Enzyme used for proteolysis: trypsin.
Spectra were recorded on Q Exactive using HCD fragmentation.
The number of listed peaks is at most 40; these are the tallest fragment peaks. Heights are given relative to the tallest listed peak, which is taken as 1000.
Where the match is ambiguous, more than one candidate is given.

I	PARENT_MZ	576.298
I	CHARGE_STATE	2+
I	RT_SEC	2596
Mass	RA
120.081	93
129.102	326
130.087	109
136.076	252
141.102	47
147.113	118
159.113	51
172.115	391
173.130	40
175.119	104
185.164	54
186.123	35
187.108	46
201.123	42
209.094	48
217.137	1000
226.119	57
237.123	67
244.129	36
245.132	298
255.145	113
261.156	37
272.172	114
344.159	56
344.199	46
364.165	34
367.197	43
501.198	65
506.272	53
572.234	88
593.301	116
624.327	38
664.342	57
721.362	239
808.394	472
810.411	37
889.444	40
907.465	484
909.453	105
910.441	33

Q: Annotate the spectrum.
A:
* 175.119 = y1+
* 272.172 = y2+
* 506.272 = y4+
* 593.301 = y5+
* 664.342 = y6+
* 721.362 = y7+
* 808.394 = y8+
* 907.465 = y9+
* 245.132 = b2+
* 344.199 = b3+
* 255.145 = y2-NH3+
* 217.137 = a2+
* 159.113 = int. VS-CO
* 187.108 = int. VS
* 226.119 = int. VSG-H2O
* 244.129 = int. VSG
* 136.076 = imm Y

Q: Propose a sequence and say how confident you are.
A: MIVSGASAYPR
Probability: 99%